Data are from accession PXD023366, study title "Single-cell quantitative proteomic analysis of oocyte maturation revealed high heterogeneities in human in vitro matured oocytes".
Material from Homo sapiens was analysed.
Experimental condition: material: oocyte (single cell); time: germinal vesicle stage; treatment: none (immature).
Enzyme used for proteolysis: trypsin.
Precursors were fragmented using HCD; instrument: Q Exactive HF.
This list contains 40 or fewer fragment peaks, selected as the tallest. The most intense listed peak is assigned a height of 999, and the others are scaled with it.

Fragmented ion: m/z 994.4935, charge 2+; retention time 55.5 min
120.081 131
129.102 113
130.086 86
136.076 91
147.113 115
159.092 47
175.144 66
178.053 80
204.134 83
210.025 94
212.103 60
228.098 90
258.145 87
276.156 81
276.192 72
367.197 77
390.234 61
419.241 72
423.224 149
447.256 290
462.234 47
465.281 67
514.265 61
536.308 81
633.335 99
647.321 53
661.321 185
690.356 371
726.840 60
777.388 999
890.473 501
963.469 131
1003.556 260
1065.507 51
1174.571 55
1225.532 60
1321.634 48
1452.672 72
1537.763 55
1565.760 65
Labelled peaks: 120.081 (immonium F) | 129.102 (y1-H2O+) | 130.086 (y1-NH3+) | 136.076 (immonium Y) | 147.113 (y1+) | 212.103 (internal-PGG) | 258.145 (y2-H2O+) | 276.156 (y2+) | 419.241 (b3+) | 423.224 (y3+) | 536.308 (y4+) | 661.321 (b12++) | 726.840 (b13++) | 963.469 (b9+) | 1174.571 (b11+) | 1321.634 (b12+) | 1452.672 (b13+) | 1537.763 (a14+) | 1565.760 (b14+)
Putative peptide: YVRPGGGFEPNFMLFEK
Certainty: very high, 99%
Elemental formula: C94H134N22O24S
Intensity explained: 33%
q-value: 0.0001
Neutral mass: 1986.972 Da
Order not fixed by the main ion series: Y1-R3, P4-E9, P10-N11